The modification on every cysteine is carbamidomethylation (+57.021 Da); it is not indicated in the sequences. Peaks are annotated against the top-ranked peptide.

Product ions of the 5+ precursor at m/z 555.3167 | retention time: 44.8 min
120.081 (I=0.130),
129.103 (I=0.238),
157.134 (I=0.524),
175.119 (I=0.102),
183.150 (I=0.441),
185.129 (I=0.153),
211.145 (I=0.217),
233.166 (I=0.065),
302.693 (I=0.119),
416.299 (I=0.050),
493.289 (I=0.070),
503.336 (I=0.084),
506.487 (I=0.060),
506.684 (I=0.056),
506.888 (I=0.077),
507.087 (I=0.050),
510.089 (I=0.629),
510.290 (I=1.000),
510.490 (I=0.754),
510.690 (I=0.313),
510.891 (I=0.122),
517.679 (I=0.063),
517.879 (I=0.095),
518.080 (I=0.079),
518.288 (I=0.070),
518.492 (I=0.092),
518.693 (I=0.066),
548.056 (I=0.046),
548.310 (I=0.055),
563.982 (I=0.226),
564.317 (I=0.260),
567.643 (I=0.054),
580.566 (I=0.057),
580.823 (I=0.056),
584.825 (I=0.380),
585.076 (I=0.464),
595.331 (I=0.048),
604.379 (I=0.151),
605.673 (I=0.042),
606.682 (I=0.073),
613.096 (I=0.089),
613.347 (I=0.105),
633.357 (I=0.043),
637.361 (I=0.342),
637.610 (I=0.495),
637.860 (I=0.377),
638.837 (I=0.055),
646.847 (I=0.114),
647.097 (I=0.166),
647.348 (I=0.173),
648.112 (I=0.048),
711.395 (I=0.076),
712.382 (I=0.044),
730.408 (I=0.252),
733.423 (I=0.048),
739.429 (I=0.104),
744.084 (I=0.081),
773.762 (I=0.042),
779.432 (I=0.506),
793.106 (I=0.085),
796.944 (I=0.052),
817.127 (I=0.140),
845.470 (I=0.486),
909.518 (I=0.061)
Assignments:
- y1 +R, 175.119
- y3 +LK, 416.299
- y4 +S, 503.336
- y5 +T, 604.379
- y5²⁺, 302.693
- y6 +E, 733.423
- y12²⁺, 739.429
- y12³⁺, 493.289
- y13²⁺ +D, 796.944
- y14²⁺ +P, 845.470
- y14³⁺, 563.982
- y15²⁺ +K, 909.518
- y15³⁺, 606.682
- y18³⁺ +NSL, 711.395
- y19³⁺ +G, 730.408
- y20³⁺ +F, 779.432
- y21³⁺ +L, 817.127
- y22⁵⁺ +P, 510.089
- immonium F, 120.081
- y22⁵⁺+i, 510.290
- y22⁵⁺+2i, 510.490
- y22⁵⁺+3i, 510.690
- y14³⁺+i, 564.317
Match: [Acetyl]-AIPLFGNSLKPDSLRFQLETSLKR
Posterior probability: 0.99
PTMs: acetylation on the N-terminus
Error: +4.9 ppm
Backbone bonds with an ion: 14 of 23
Protein: Aldo-keto reductase family 7 member A3 (AKR7A3, O95154)
Position in protein: 78-101
Protein's organism: Homo sapiens

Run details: Organism(s): Homo sapiens. Peptides were generated by digestion with trypsin. Fragmentation by HCD.